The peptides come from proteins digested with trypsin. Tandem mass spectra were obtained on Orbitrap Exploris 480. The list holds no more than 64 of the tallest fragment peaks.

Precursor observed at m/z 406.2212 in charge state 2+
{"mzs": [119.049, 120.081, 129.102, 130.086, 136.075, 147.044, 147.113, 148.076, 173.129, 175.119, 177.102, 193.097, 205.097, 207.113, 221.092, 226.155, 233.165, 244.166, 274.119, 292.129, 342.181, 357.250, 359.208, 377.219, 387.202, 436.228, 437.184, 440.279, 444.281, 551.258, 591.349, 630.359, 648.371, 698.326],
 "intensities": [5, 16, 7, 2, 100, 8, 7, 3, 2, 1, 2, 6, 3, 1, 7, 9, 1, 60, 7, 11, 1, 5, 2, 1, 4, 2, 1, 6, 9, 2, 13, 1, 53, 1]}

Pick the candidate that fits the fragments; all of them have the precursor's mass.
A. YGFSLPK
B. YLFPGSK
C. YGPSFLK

YGFSLPK, choice A. Matched b and y ions per candidate: 7 for A, 2 for B and 4 for C.

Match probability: 99%
Explained peaks: 120.081 -> immonium F, 129.102 -> y1-H2O, 130.086 -> y1-NH3, 136.075 -> immonium Y, 147.113 -> y1, 177.102 -> internal-GF-CO, 193.097 -> a2, 205.097 -> internal-GF, 221.092 -> b2, 226.155 -> y2-H2O, 244.166 -> y2, 274.119 -> internal-GFS-H2O, 292.129 -> internal-GFS, 357.250 -> y3, 437.184 -> b4-H2O, 444.281 -> y4, 591.349 -> y5, 630.359 -> y6-H2O, 648.371 -> y6